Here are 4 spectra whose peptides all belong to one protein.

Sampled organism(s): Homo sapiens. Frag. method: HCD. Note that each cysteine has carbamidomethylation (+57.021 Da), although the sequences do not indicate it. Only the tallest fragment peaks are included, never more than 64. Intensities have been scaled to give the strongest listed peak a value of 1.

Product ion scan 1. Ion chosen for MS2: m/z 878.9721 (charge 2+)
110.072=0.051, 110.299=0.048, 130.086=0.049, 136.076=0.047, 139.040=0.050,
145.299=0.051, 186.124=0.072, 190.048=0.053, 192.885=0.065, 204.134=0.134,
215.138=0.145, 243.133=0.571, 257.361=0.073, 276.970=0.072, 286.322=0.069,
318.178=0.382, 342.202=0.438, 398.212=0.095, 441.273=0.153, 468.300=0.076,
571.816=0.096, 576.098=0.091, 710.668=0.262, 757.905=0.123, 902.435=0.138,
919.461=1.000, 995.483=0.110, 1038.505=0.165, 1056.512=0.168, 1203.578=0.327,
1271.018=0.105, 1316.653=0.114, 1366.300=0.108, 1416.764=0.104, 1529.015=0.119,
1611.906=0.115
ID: IEVVLFHPNYNINGK, probability 99%
Annotated peaks:
110.072=0.051 H immonium, 110.299=0.048 ?, 130.086=0.049 y1-17, 136.076=0.047 Y immonium, 139.040=0.050 ?,
145.299=0.051 ?, 186.124=0.072 y2-18, 190.048=0.053 ?, 192.885=0.065 ?, 204.134=0.134 y2,
215.138=0.145 a2, 243.133=0.571 b2, 257.361=0.073 ?, 276.970=0.072 ?, 286.322=0.069 ?,
318.178=0.382 y3, 342.202=0.438 b3, 398.212=0.095 ?, 441.273=0.153 b4, 468.300=0.076 ?,
571.816=0.096 ?, 576.098=0.091 ?, 710.668=0.262 ?, 757.905=0.123 y13^2, 902.435=0.138 y8-17,
919.461=1.000 y8, 995.483=0.110 ?, 1038.505=0.165 ?, 1056.512=0.168 y9, 1203.578=0.327 y10,
1271.018=0.105 ?, 1316.653=0.114 y11, 1366.300=0.108 ?, 1416.764=0.104 ?, 1529.015=0.119 ?,
1611.906=0.115 ?

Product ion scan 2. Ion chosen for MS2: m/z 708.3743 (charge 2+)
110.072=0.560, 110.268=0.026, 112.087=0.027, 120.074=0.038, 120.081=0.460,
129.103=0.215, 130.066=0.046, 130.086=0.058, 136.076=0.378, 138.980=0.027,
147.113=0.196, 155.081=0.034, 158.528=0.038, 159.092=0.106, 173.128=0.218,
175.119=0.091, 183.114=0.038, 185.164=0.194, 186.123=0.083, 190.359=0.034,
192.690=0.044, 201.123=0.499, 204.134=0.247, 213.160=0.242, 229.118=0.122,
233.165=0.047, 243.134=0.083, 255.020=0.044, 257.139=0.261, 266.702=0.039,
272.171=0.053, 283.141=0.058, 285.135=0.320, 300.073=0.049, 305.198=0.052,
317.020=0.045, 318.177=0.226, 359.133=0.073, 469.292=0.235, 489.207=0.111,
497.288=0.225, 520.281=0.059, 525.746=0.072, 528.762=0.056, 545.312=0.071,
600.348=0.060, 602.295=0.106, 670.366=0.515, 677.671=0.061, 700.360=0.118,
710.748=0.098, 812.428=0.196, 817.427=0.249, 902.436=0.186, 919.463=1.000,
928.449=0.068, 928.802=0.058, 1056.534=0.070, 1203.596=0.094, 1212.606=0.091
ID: VLFHPNYNINGK, probability 99%
Annotated peaks:
110.072=0.560 H immonium, 110.268=0.026 ?, 112.087=0.027 ?, 120.074=0.038 ?, 120.081=0.460 F immonium,
129.103=0.215 y1-18, 130.066=0.046 ?, 130.086=0.058 y1-17, 136.076=0.378 Y immonium, 138.980=0.027 ?,
147.113=0.196 y1, 155.081=0.034 ?, 158.528=0.038 ?, 159.092=0.106 ?, 173.128=0.218 ?,
175.119=0.091 ?, 183.114=0.038 ?, 185.164=0.194 a2, 186.123=0.083 y2-18, 190.359=0.034 ?,
192.690=0.044 ?, 201.123=0.499 ?, 204.134=0.247 y2, 213.160=0.242 b2, 229.118=0.122 ?,
233.165=0.047 ?, 243.134=0.083 ?, 255.020=0.044 ?, 257.139=0.261 int(FH-28), 266.702=0.039 ?,
272.171=0.053 ?, 283.141=0.058 ?, 285.135=0.320 int(FH), 300.073=0.049 ?, 305.198=0.052 ?,
317.020=0.045 ?, 318.177=0.226 y3, 359.133=0.073 ?, 469.292=0.235 a4, 489.207=0.111 int(PNYN),
497.288=0.225 b4, 520.281=0.059 ?, 525.746=0.072 ?, 528.762=0.056 y9^2, 545.312=0.071 y5,
600.348=0.060 ?, 602.295=0.106 y10^2, 670.366=0.515 ?, 677.671=0.061 ?, 700.360=0.118 ?,
710.748=0.098 ?, 812.428=0.196 ?, 817.427=0.249 ?, 902.436=0.186 y8-17, 919.463=1.000 y8,
928.449=0.068 ?, 928.802=0.058 ?, 1056.534=0.070 y9, 1203.596=0.094 y10, 1212.606=0.091 b10

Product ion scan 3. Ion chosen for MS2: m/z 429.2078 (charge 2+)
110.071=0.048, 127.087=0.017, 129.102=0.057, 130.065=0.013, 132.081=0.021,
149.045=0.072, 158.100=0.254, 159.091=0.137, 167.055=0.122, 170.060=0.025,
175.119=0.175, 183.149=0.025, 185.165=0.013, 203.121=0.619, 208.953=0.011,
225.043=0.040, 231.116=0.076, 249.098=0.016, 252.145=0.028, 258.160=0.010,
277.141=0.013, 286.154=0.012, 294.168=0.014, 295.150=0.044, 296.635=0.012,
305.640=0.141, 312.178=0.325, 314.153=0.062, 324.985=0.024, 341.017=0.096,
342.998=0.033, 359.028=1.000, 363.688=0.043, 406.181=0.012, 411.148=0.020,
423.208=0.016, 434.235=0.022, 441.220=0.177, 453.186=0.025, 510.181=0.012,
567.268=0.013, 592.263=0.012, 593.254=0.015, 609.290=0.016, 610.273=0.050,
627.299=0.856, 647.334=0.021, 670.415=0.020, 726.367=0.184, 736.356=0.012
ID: MVWEHR, probability 99%
Annotated peaks:
110.071=0.048 H immonium, 127.087=0.017 ?, 129.102=0.057 ?, 130.065=0.013 ?, 132.081=0.021 ?,
149.045=0.072 ?, 158.100=0.254 ?, 159.091=0.137 W immonium, 167.055=0.122 ?, 170.060=0.025 ?,
175.119=0.175 y1, 183.149=0.025 ?, 185.165=0.013 ?, 203.121=0.619 a2, 208.953=0.011 ?,
225.043=0.040 ?, 231.116=0.076 b2, 249.098=0.016 ?, 252.145=0.028 ?, 258.160=0.010 int(VW-28),
277.141=0.013 ?, 286.154=0.012 int(VW), 294.168=0.014 y2-18, 295.150=0.044 y2-17, 296.635=0.012 ?,
305.640=0.141 y4-17^2, 312.178=0.325 y2, 314.153=0.062 y4^2, 324.985=0.024 ?, 341.017=0.096 ?,
342.998=0.033 ?, 359.028=1.000 ?, 363.688=0.043 y5^2, 406.181=0.012 ?, 411.148=0.020 ?,
423.208=0.016 y3-18, 434.235=0.022 ?, 441.220=0.177 y3, 453.186=0.025 int(WEH), 510.181=0.012 ?,
567.268=0.013 ?, 592.263=0.012 ?, 593.254=0.015 ?, 609.290=0.016 y4-18, 610.273=0.050 y4-17,
627.299=0.856 y4, 647.334=0.021 ?, 670.415=0.020 ?, 726.367=0.184 y5, 736.356=0.012 ?

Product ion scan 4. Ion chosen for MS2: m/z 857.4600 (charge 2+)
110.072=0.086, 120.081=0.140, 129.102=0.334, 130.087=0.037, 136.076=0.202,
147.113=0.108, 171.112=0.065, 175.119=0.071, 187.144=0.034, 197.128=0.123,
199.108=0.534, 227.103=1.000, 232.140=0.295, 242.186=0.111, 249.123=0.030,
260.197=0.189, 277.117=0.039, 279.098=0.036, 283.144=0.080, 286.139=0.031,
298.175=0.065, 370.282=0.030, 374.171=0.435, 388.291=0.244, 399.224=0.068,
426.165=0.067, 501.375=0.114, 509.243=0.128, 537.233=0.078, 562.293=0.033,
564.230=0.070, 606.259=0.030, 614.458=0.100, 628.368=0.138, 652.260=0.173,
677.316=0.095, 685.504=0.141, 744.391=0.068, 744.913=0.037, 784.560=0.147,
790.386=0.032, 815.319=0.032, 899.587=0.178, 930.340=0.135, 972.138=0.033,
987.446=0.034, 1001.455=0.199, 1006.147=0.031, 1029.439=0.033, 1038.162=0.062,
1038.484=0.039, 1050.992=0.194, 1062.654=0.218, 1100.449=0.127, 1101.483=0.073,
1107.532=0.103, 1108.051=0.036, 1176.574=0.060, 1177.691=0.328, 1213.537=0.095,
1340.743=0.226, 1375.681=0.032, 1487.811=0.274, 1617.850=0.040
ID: PEFYDYDVALIKLK, probability 99%
Annotated peaks:
110.072=0.086 ?, 120.081=0.140 F immonium, 129.102=0.334 y1-18, 130.087=0.037 y1-17, 136.076=0.202 Y immonium,
147.113=0.108 y1, 171.112=0.065 int(VA), 175.119=0.071 ?, 187.144=0.034 ?, 197.128=0.123 ?,
199.108=0.534 a2, 227.103=1.000 b2, 232.140=0.295 ?, 242.186=0.111 y2-18, 249.123=0.030 int(EF-28),
260.197=0.189 y2, 277.117=0.039 int(EF), 279.098=0.036 int(YD), 283.144=0.080 ?, 286.139=0.031 int(DVA),
298.175=0.065 ?, 370.282=0.030 y3-18, 374.171=0.435 b3, 388.291=0.244 y3, 399.224=0.068 int(DVAL),
426.165=0.067 int(FYD), 501.375=0.114 y4, 509.243=0.128 ?, 537.233=0.078 b4, 562.293=0.033 ?,
564.230=0.070 ?, 606.259=0.030 ?, 614.458=0.100 y5, 628.368=0.138 ?, 652.260=0.173 b5,
677.316=0.095 ?, 685.504=0.141 ?, 744.391=0.068 ?, 744.913=0.037 ?, 784.560=0.147 y7,
790.386=0.032 ?, 815.319=0.032 b6, 899.587=0.178 y8, 930.340=0.135 ?, 972.138=0.033 ?,
987.446=0.034 ?, 1001.455=0.199 ?, 1006.147=0.031 ?, 1029.439=0.033 ?, 1038.162=0.062 ?,
1038.484=0.039 ?, 1050.992=0.194 ?, 1062.654=0.218 y9, 1100.449=0.127 b9, 1101.483=0.073 ?,
1107.532=0.103 ?, 1108.051=0.036 ?, 1176.574=0.060 ?, 1177.691=0.328 y10, 1213.537=0.095 b10,
1340.743=0.226 y11, 1375.681=0.032 ?, 1487.811=0.274 y12, 1617.850=0.040 ?

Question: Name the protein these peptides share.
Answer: Complement factor B (CFB, P00751).

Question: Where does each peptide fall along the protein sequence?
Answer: MVWEHR (480-485), IEVVLFHPNYNINGK (550-564), VLFHPNYNINGK (553-564), PEFYDYDVALIKLK (570-583).

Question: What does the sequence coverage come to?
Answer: covered=35; length=764 residues; coverage=5%